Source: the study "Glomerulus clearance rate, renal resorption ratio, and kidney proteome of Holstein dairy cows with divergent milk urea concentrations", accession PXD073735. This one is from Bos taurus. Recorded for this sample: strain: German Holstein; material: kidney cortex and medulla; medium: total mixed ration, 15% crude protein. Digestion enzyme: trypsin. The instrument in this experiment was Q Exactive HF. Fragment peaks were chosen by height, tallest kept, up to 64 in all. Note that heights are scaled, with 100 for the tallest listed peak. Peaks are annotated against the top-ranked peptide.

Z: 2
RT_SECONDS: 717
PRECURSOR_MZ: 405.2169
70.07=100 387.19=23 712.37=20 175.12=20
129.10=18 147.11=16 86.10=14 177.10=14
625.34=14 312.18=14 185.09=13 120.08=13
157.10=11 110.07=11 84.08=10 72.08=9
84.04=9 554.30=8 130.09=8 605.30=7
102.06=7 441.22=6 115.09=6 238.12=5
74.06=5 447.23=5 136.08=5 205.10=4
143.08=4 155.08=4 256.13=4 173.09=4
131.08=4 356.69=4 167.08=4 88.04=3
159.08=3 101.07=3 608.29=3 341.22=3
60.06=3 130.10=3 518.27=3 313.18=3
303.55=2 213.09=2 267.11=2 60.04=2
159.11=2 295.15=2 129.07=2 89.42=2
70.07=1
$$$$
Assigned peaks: 60.04: S immonium, 70.07: P immonium, 84.04: E-H2O immonium, 86.10: L/I immonium, 102.06: E immonium, 110.07: H immonium, 131.08: internal-SA-CO, 157.10: a2, 159.08: internal-SA, 167.08: b2-H2O, 175.12: y1, 185.09: b2, 238.12: b3-H2O, 256.13: b3, 267.11: internal-EH, 295.15: y2-NH3, 312.18: y2, 313.18: y5^2+, 356.69: y6^2+, 441.22: y3, 554.30: y4, 625.34: y5, 712.37: y6
Likeliest peptide: PSALEHR (confident)
Explained intensity: 60% | Cleavages seen: 6 of 6 | Protein match: Catalase (CAT, P00432) | Organism: Bos taurus | Observed mass: 808.419 Da